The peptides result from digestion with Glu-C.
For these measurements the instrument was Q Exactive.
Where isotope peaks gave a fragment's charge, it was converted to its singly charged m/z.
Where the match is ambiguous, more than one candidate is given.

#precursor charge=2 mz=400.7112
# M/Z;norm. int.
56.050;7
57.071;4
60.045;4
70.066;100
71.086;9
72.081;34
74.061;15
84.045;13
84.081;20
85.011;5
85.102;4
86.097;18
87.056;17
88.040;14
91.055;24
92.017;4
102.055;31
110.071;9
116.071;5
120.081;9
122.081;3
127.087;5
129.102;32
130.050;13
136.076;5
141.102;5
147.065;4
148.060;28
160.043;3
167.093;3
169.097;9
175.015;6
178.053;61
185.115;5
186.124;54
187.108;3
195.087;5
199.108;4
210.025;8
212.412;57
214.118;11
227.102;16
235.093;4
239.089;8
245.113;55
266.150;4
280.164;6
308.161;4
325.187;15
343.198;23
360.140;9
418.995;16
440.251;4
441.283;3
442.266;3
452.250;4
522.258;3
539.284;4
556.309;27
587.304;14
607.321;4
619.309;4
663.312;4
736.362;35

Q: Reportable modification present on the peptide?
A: Modifications to report: none.

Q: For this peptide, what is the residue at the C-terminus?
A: Glutamate [E].

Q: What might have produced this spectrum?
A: NVKVDPE
Confidence: good

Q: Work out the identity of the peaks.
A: 70.07 = Imm-P; 245.11 = y2+; 186.12 = a2+; 72.08 = Imm-V; 102.06 = Imm-E; 148.06 = y1+; 556.31 = b5+; 343.20 = KVD internal; 84.08 = Imm-K-NH3; 87.06 = a1+; 227.10 = y2-H2O+; 325.19 = b3-NH3+; 88.04 = Imm-D; 587.30 = y5+; 84.05 = Imm-E-H2O; 130.05 = y1-H2O+; 214.12 = b2+; 360.14 = y3+; 539.28 = b5-NH3+; 440.25 = KVDP internal; 441.28 = b4+; 442.27 = VKVD internal